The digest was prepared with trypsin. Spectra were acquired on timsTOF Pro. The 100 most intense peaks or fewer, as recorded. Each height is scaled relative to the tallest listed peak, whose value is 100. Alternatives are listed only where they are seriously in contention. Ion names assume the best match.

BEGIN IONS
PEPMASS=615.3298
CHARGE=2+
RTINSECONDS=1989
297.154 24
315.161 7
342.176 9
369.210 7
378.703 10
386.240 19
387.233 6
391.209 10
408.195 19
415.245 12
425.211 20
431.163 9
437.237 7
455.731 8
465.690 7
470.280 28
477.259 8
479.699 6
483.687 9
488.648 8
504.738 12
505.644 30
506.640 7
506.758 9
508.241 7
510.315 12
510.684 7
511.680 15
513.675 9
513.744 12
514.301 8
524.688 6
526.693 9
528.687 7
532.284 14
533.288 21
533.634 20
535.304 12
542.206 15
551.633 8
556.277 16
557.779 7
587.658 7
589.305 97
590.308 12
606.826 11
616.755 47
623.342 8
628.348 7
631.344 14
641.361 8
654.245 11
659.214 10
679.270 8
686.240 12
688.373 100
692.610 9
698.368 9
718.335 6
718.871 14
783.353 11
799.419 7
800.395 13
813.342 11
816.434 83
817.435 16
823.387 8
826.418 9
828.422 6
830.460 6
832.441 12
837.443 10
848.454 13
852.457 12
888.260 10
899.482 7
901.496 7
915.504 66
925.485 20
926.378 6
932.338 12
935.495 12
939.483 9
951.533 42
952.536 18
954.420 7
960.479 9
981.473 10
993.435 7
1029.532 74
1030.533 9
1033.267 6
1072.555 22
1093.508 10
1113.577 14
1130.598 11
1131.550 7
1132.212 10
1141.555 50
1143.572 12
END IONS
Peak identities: 532.28 [y4] | 589.31 [y5 +G] | 688.37 [y6 +V] | 816.43 [y7 +Q] | 915.50 [y8 +V] | 1029.53 [y9 +N] | 1130.60 [y10 +T] | 315.16 [b3 +VTN] | 641.36 [b6 +VQV] | 698.37 [b7 +G] | 951.53 [b9 +PR] | 799.42 [y7-NH3] | 506.76 [y9-NH3^2] | 1113.58 [y10-NH3] | 297.15 [b3-H2O] | 623.34 [b6-H2O] | 606.83 [parent-NH3^2] | 342.18 [internal NVQ] | 590.31 [y5 13C] | 817.44 [y7 13C] | 952.54 [b9 13C] | 1030.53 [y9 13C]
Sequence: VTNVQVGPRPY - 99%
Theoretical neutral mass: 1228.6564 Da
Precursor error: -9.2 ppm
Share of listed intensity explained: 41%
Bond coverage: 8 of 10
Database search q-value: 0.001
Measured neutral mass: 1228.645 Da
Cleavage: one end was not made by the enzyme
Order not shown by the fragments: P8-R9, P10-Y11